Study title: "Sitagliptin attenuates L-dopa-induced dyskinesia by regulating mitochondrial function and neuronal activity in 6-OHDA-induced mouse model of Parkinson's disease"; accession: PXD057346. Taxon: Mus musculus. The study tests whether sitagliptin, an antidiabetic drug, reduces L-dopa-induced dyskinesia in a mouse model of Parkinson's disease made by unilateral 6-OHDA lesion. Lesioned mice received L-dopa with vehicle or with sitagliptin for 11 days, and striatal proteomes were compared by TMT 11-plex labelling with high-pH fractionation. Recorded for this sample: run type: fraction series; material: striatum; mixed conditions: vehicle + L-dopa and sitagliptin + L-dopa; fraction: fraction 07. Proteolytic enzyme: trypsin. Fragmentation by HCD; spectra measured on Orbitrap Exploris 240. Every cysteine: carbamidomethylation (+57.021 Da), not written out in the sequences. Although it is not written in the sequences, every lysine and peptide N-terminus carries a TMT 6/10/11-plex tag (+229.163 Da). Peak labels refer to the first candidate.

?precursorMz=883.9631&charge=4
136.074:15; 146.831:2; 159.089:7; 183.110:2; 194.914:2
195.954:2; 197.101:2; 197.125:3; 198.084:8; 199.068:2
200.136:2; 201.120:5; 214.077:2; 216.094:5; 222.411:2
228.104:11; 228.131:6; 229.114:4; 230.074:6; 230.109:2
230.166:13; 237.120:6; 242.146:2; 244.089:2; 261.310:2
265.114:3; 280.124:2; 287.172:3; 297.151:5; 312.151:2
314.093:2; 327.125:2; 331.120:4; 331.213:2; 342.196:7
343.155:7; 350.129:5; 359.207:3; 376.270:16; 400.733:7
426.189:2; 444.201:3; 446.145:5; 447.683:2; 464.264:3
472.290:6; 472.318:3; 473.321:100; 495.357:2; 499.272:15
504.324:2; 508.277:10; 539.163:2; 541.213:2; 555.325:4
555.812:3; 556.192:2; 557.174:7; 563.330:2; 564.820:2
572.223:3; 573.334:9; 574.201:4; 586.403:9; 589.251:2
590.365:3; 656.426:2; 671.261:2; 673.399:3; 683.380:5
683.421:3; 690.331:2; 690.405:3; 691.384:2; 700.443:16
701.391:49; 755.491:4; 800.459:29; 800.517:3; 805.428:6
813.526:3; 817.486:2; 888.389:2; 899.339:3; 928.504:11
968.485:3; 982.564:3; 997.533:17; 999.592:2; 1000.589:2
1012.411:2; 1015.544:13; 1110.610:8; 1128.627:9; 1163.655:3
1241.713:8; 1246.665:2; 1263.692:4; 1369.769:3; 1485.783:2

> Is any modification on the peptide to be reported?
Negative.

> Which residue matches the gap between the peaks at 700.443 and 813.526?
The difference is 113.083, which corresponds to leucine or isoleucine (L/I), residue mass 113.084.

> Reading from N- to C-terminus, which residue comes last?
K, lysine.

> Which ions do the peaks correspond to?
376.270,y1 +K
473.321,y2 +P
586.403,y3 +L
700.443,y4 +N
813.526,y5 +L
999.592,y7 +AD
1263.692,y9 +TY
359.207,b1 +E
472.290,b2 +I
573.334,b3 +T
701.391,b4 +Q
800.459,b5 +V
1015.544,b7 +QS
1128.627,b8 +L
1241.713,b9 +I
1369.769,b10 +Q
683.421,y4-NH3
982.564,y7-NH3
1246.665,y9-NH3
555.325,b3-H2O
683.380,b4-H2O
997.533,b7-H2O
1110.610,b8-H2O
331.213,a1
673.399,a4
183.110,SL-H2O internal
198.084,QS-H2O internal
200.136,QV-CO internal
201.120,SL internal
216.094,QS internal
228.131,QV internal
229.114,DI internal
230.074,ND internal
230.109,TQ internal
237.120,TY-CO internal
242.146,IQ internal
244.089,QD internal
265.114,TY internal
331.120,DTN internal
343.155,NDI internal
350.129,YAD internal
444.201,TNDI internal
446.145,DTND internal
136.074,imm. Y
230.166,tag ion
1000.589,y7 iso1

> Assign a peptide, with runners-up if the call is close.
EITQVQSLIQDTNDINDITYADLNLPK, secure, 99%

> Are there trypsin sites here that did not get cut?
No, none.

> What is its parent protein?
Tyrosine-protein phosphatase non-receptor type substrate 1 (Sirpa, P97797), residues 421 to 447.

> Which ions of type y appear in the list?
y1, y2, y3, y4, y5, y7 and y9.